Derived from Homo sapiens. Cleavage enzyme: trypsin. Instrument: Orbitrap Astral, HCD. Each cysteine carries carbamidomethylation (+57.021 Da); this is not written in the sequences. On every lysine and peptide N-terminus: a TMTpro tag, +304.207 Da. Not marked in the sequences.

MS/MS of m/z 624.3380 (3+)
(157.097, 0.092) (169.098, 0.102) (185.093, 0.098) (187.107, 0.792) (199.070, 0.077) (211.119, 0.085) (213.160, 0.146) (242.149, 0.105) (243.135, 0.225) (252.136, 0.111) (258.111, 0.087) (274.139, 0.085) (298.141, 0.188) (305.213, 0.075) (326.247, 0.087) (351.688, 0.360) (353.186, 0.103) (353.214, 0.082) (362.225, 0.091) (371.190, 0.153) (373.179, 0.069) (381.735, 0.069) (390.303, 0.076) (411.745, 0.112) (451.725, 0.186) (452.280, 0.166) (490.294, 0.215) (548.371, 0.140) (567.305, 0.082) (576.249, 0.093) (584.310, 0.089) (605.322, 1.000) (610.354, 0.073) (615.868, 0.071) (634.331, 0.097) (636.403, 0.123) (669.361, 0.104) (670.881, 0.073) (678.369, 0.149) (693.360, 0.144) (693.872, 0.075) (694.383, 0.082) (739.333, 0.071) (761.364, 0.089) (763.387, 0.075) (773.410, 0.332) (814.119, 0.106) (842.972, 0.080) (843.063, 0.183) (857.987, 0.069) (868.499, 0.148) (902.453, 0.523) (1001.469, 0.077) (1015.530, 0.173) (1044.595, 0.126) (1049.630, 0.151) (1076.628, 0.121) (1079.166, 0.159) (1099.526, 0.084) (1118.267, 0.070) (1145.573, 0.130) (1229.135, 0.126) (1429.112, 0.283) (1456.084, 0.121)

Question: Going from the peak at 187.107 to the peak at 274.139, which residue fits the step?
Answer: Gap 87.032: serine (S), residue mass 87.032.

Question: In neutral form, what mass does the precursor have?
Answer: Multiplying (m/z − 1.00728) by 3 gives a neutral mass of 1869.992 Da.

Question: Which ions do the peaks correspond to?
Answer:
  187.107 y2
  274.139 y3
  490.294 b2
  605.322 b3
  773.410 b5
  902.453 b6
  1015.530 b7
  169.098 y2-18
  298.141 internal-PAE
  371.190 internal-LEQ
  305.213 whole tag

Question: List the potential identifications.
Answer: NADPAELEQIVLSPA [0.99]

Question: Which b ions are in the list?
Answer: b2, b3, b5, b6 and b7.